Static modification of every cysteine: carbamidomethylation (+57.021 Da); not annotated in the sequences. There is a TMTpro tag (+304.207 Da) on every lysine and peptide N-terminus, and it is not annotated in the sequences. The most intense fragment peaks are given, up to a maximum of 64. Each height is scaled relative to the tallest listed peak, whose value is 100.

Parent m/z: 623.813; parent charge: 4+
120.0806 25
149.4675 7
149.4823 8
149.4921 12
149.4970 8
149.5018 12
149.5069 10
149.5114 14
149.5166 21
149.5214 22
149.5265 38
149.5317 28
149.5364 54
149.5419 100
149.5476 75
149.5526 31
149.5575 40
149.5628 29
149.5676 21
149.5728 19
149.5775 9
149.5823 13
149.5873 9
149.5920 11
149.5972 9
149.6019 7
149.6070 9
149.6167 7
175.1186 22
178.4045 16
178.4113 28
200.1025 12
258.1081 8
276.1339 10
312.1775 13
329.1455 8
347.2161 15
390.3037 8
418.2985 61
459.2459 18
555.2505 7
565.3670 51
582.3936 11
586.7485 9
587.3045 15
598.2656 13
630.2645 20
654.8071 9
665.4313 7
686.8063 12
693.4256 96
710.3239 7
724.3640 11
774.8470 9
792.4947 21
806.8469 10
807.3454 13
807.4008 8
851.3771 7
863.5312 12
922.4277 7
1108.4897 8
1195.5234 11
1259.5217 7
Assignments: 120.0806 (imm(F)), 175.1186 (y1), 312.1775 (y2), 329.1455 (internal AQE), 390.3037 (a1), 418.2985 (b1), 459.2459 (y3), 565.3670 (b2), 586.7485 (y9++), 587.3045 (y4), 598.2656 (y10-CH4SO++), 630.2645 (y10++), 654.8071 (y11-CH4SO++), 665.4313 (a3), 686.8063 (y11++), 693.4256 (b3), 724.3640 (y5), 792.4947 (b4), 806.8469 (y13-NH3++), 807.3454 (y13-NH3++ isotope), 807.4008 (y6-CH4SO), 863.5312 (b5), 922.4277 (y7-CH4SO), 1108.4897 (y9-CH4SO), 1195.5234 (y10-CH4SO), 1259.5217 (y10)
Best match: IFQVAQELSGEDM[+15.9949]HQFHR
Assignment confidence: confident
Lower-ranked matches: n/a
Theoretical neutral mass: 2491.2239 Da | Matched intensity: 40% | Bond coverage: 13 of 17 | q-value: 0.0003 | Organism: Homo sapiens | Order not shown by the fragments: Q6-E7, G10-M13

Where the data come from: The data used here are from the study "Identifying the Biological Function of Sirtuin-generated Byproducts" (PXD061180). The sample material stems from Homo sapiens. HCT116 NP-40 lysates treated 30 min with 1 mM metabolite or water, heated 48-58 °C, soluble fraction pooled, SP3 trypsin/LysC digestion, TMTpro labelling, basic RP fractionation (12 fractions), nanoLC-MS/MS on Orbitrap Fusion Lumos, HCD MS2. Experimental condition: strain: HCT116; material: cell lysate; extract: soluble fraction after 48-58 °C heat gradient; multiplexed treatments: water control, O-acetyl-ADP-ribose, ADP-ribose, nicotinamide, NAD, AMP (1 mM each). Proteins were proteolysed with trypsin. Measured on Orbitrap Fusion Lumos (HCD).